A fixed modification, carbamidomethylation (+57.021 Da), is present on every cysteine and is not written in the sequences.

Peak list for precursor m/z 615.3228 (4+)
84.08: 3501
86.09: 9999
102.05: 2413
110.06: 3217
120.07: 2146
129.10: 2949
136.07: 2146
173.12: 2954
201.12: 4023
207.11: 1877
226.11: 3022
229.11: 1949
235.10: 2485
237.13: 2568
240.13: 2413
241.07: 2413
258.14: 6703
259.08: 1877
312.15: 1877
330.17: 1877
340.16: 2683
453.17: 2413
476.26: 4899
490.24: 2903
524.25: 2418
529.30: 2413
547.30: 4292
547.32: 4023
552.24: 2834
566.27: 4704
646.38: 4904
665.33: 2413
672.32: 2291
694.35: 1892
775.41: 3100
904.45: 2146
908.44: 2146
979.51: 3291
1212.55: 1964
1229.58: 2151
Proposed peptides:
1) DKLDAEHVAYSLLVEEVASIEK (prob. 90%)
Mods: none
Formula: C109H176N26O38
Monoisotopic mass: 2457.2639 Da
Share of listed intensity explained: 33%
Precursor neutral mass: 2457.262 Da
Identified fragments:
258.14 y2-H2O
476.26 y4
490.24 b9²⁺
529.30 y5-H2O
547.30 y5
646.38 y6
672.32 b6
775.41 y7
904.45 y8
908.44 b8
1212.55 b11-NH3
1229.58 b11

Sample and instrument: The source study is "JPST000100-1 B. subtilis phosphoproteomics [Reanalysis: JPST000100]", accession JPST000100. The sample was taken from Bacillus subtilis. Conditions of this sample: extract: phosphopeptide enrichment. The digest was prepared with trypsin. These spectra were measured on TripleTOF 5600.